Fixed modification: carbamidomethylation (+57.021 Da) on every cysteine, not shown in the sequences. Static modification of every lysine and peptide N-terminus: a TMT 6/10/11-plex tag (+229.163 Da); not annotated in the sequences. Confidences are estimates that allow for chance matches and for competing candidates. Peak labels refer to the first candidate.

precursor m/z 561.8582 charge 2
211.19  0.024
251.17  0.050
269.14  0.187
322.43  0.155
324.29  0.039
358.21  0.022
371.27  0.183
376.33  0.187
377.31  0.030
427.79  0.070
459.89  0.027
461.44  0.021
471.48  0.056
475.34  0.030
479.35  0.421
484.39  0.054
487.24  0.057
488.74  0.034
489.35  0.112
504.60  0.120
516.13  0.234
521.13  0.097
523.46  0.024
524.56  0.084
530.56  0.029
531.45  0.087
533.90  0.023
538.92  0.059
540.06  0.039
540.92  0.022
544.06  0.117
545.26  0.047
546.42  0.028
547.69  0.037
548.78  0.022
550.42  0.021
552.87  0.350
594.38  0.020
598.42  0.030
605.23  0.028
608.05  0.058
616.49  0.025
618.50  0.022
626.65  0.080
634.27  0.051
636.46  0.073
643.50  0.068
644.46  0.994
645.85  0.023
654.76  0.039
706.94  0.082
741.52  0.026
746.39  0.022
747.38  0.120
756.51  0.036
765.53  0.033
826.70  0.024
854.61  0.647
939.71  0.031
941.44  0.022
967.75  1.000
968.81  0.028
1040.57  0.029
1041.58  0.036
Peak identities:
269.14	y2 +LH
479.35	y4 +PI
531.45	b3 +STL
644.46	b4 +I
741.52	b5 +P
854.61	b6 +I
967.75	b7 +L
251.17	y2-H2O
616.49	a4
939.71	a7
552.87	precursor-H2O^2
968.81	b7+i
Sequence: STLIPILH, 98%
Molecular formula: C50[13C]4H92N11[15N]O13
Precursor error: +0.6 ppm
Intensity explained: 56%

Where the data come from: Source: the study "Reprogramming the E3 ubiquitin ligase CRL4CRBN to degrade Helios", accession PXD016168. Organism(s): Homo sapiens. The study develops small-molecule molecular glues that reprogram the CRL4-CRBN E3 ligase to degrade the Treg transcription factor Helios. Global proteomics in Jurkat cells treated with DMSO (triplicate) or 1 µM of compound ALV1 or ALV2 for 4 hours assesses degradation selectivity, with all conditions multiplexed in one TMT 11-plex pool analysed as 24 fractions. Conditions of this sample: run type: fraction series; strain: Jurkat; material: cells; health: T-cell acute lymphoblastic leukemia cell line; time: 4 hours; tmt channels: vehicle (DMSO) x3, ALV1 1 µM, ALV2 1 µM; fraction: 13. enzyme=trypsin. These are CID spectra acquired on Orbitrap Fusion Lumos. Low-resolution MS/MS; allow 0.5 m/z on fragment masses.